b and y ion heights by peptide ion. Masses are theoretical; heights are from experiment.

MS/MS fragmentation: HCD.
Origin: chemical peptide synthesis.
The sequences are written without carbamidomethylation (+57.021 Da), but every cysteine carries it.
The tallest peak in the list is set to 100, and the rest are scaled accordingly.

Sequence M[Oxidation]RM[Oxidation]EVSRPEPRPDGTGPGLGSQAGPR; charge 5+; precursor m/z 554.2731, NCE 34
- 165.100   1 (y3++)
- 175.119   10 (y1)
- 200.619   2 (y4++)
- 264.648   2 (y5++)
- 272.172   5 (y2)
- 308.164   2 (y6++)
- 329.193   41 (y3)
- 400.230   58 (y4)
- 451.179   1 (b3)
- 461.715   2 (b7++)
- 500.247   1 (b12+++)
- 528.289   23 (y5)
- 538.589   5 (b13+++)
- 574.763   10 (b9++)
- 591.279   3 (b15+++)
- 610.286   36 (b16+++)
- 615.321   15 (y6)
- 635.313   3 (y14++)
- 661.644   100 (b18+++)
- 672.342   39 (y7)
- 697.023   21 (y21+++)
- 699.339   20 (b19+++)
- 718.346   18 (b20+++)
- 747.356   7 (b21+++)
- 842.448   3 (y9)

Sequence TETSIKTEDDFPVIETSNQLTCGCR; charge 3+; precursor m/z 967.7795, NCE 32
- 175.119   73 (y1)
- 231.098   34 (b2)
- 392.171   30 (y3)
- 552.202   53 (y4)
- 634.288   16 (b11++)
- 653.249   100 (y5)
- 682.814   19 (b12++)
- 766.333   68 (y6)
- 890.447   11 (b8)
- 894.392   34 (y7)
- 1005.474   15 (b9)
- 1008.435   45 (y8)
- 1095.467   58 (y9)
- 1120.500   27 (b10)
- 1121.491   16 (y19++)
- 1196.515   63 (y10)
- 1267.569   57 (b11)
- 1325.557   55 (y11)
- 1438.641   22 (y12)
- 1463.690   22 (b13)

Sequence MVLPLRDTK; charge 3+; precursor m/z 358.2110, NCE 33
- 147.113   34 (y1)
- 231.116   10 (b2)
- 248.160   49 (y2)
- 344.200   1 (b3)
- 363.187   2 (y3)
- 365.216   48 (y6++)
- 421.758   5 (y7++)
- 471.293   1 (y8++)
- 519.289   8 (y4)
- 632.373   25 (y5)
- 729.425   100 (y6)
- 842.509   2 (y7)

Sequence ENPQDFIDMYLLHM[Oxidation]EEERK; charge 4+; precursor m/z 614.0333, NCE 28
- 147.113   7 (y1)
- 244.093   12 (b2)
- 303.214   2 (y2)
- 341.146   23 (b3)
- 432.257   2 (y3)
- 455.227   3 (y10+++)
- 487.722   12 (y7++)
- 498.908   3 (y11+++)
- 537.250   9 (y12+++)
- 544.264   19 (y8++)
- 561.299   3 (y4)
- 584.231   9 (b5)
- 600.806   44 (y9++)
- 682.337   66 (y10++)
- 690.342   3 (y5)
- 731.299   28 (b6)
- 737.347   78 (y17+++)
- 747.858   29 (y11++)
- 805.371   100 (y12++)
- 837.377   5 (y6)
- 861.913   14 (y13++)
- 959.411   3 (b8)
- 974.436   9 (y7)
- 992.961   12 (y15++)

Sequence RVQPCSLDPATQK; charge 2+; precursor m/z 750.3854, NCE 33
- 147.113   6 (y1)
- 275.171   6 (y2)
- 376.219   10 (y3)
- 384.235   10 (b3)
- 447.256   2 (y4)
- 544.309   43 (y5)
- 613.303   2 (b11++)
- 641.319   1 (b5)
- 728.351   3 (b6)
- 841.435   5 (b7)
- 859.452   2 (y8)
- 956.462   100 (b8)
- 1053.515   2 (b9)
- 1116.535   2 (y10)
- 1124.552   8 (b10)
- 1225.599   6 (b11)
- 1353.658   3 (b12)

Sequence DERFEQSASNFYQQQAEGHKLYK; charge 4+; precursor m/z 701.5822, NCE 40
- 147.113   48 (y1)
- 245.077   20 (b2)
- 292.164   12 (y7+++)
- 310.176   54 (y2)
- 339.148   13 (b5++)
- 401.178   42 (b3)
- 403.177   10 (b6++)
- 423.260   31 (y3)
- 446.693   10 (b7++)
- 548.246   33 (b4)
- 551.355   22 (y4)
- 601.320   14 (y10++)
- 665.349   7 (y11++)
- 677.289   100 (b5)
- 688.414   11 (y5)
- 745.436   34 (y6)
- 805.348   56 (b6)
- 892.380   37 (b7)
- 945.515   40 (y8)
- 963.417   18 (b8)
- 1050.449   8 (b9)
- 1073.574   9 (y9)
- 1164.492   14 (b10)

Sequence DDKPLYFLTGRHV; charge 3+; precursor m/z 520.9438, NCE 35
- 118.086   3 (y1)
- 231.061   2 (b2)
- 234.638   1 (y4++)
- 255.145   6 (y2)
- 285.161   12 (y5++)
- 341.703   7 (y6++)
- 359.156   3 (b3)
- 366.682   1 (b6++)
- 411.246   2 (y3)
- 415.238   4 (y7++)
- 440.216   1 (b7++)
- 456.209   2 (b4)
- 468.268   27 (y4)
- 496.769   3 (y8++)
- 553.311   3 (y9++)
- 569.315   100 (y5)
- 601.838   10 (y10++)
- 653.843   1 (b11++)
- 665.885   2 (y11++)
- 682.399   38 (y6)
- 722.373   1 (b12++)
- 723.399   1 (y12++)
- 732.356   24 (b6)
- 829.468   15 (y7)
- 879.425   12 (b7)
- 992.531   8 (y8)
- 1105.615   1 (y9)
- 1202.668   1 (y10)

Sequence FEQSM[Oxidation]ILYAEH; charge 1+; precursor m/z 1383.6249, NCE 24
- 156.077   5 (y1)
- 356.156   11 (y3)
- 519.220   57 (y4)
- 632.304   55 (y5)
- 639.244   14 (b5)
- 745.388   16 (y6)
- 752.328   38 (b6)
- 865.412   48 (b7)
- 892.423   6 (y7)
- 979.455   15 (y8)
- 1028.476   63 (b8)
- 1099.513   73 (b9)
- 1107.514   12 (y9)
- 1228.555   100 (b10)

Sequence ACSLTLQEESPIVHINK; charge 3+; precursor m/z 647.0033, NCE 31
- 147.113   12 (y1)
- 232.075   49 (b2)
- 261.156   22 (y2)
- 319.107   17 (b3)
- 374.240   13 (y3)
- 410.756   26 (y7++)
- 432.191   3 (b4)
- 454.272   8 (y8++)
- 511.299   46 (y4)
- 533.239   8 (b5)
- 583.314   4 (y10++)
- 610.367   24 (y5)
- 646.323   5 (b6)
- 647.344   100 (y11++)
- 703.886   14 (y12++)
- 723.451   7 (y6)
- 754.409   24 (y13++)
- 774.381   5 (b7)
- 783.385   12 (b14++)
- 810.951   6 (y14++)
- 820.504   51 (y7)
- 854.467   21 (y15++)
- 903.424   5 (b8)
- 907.536   34 (y8)
- 1036.579   21 (y9)
- 1165.621   23 (y10)
- 1293.680   10 (y11)
- 1406.764   3 (y12)

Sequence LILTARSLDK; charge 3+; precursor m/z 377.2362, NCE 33
- 147.113   80 (y1)
- 227.175   22 (b2)
- 262.140   20 (y2)
- 395.725   45 (y7++)
- 452.267   95 (y8++)
- 508.809   26 (y9++)
- 689.394   47 (y6)
- 790.442   100 (y7)
- 903.526   21 (y8)